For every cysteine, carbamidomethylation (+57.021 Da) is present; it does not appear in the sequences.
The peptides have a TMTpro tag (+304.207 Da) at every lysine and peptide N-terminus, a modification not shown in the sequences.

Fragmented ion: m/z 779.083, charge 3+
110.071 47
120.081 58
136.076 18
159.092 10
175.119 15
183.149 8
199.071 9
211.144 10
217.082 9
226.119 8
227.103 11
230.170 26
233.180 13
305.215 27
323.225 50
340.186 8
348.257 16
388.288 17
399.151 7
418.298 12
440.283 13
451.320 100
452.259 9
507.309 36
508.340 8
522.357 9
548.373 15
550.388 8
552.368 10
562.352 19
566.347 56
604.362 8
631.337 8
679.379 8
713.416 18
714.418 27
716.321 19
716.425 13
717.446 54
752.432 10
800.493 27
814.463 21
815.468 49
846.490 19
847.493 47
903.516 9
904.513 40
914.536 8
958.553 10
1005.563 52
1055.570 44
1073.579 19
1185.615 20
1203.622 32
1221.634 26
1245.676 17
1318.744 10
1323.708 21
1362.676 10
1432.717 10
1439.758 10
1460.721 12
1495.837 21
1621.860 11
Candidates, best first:
- TTPLEGTSEMAVTFDK | high, 99%
PTMs: only the fixed ones
Calculated mass: 2334.2274 Da
Share of listed intensity explained: 32%
Bonds covered: 9 of 15
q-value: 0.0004
Protein: Complement C1q tumor necrosis factor-related protein 4 (C1qtnf4, A6HN85)
Protein's organism: Rattus norvegicus
Observed mass: 2334.227 Da
Peak labels: 120.081 (Imm-F) | 305.215 (tag ion) | 340.186 (internal PLE) | 451.320 (y1+) | 507.309 (b2+) | 566.347 (y2+) | 604.362 (b3+) | 713.416 (y3+) | 717.446 (b4+) | 814.463 (y4+) | 846.490 (b5+) | 903.516 (b6+) | 1073.579 (b8-H2O+)

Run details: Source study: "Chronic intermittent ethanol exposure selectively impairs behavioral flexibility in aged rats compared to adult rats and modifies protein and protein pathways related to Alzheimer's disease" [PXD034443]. Species: Rattus norvegicus. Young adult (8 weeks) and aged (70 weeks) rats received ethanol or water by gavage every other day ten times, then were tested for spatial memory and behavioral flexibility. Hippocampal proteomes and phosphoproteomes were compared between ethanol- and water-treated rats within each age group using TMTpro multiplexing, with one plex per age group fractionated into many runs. Conditions of this sample: material: hippocampus; time: young adult (8 weeks old at start); tmt mix: ethanol gavage and water gavage rats; fraction: 23. Enzyme used for proteolysis: trypsin. The instrument used was Q Exactive HF.